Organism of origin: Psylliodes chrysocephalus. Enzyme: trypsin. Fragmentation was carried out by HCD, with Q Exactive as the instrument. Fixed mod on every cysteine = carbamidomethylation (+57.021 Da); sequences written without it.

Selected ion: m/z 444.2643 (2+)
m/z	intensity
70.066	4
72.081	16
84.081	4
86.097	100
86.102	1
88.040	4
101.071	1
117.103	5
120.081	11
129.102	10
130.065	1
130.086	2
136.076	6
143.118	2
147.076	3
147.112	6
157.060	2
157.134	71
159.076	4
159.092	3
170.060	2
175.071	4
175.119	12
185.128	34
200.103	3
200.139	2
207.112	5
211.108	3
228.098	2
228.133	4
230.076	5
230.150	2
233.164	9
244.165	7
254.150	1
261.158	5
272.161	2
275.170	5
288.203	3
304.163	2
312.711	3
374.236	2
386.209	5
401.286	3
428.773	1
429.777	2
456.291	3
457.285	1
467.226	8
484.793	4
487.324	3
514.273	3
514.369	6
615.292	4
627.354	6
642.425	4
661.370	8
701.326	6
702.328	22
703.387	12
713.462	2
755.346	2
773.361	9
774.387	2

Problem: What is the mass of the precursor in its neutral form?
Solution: 886.514 Da, from (m/z − 1.00728) × 2.

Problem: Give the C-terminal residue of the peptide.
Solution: Lysine [K].

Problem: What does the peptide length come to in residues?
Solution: 9 amino acid residues.

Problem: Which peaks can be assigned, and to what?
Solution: 147.112 y(1) | 275.170 y(3) | 374.236 y(4) | 487.324 y(5) | 244.165 y(5)²⁺ | 703.387 y(7) | 185.128 b(2) | 272.161 b(3) | 129.102 y(1)-H2O | 130.086 y(1)-NH3 | 200.139 y(2)-H2O | 254.150 b(3)-H2O | 157.134 a(2) | 228.133 internal VGA | 72.081 immonium V | 84.081 immonium K-NH3 | 86.097 immonium L/I

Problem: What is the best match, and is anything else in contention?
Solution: ALSEIVGAK
Match probability: 99%
Probable second peptide in the scan: SSAQIILR [z=2] - 175.071 b(2) | 175.119 y(1) | 288.203 y(2) | 401.286 y(3) | 514.369 y(4) | 642.425 y(5) | 713.462 y(6)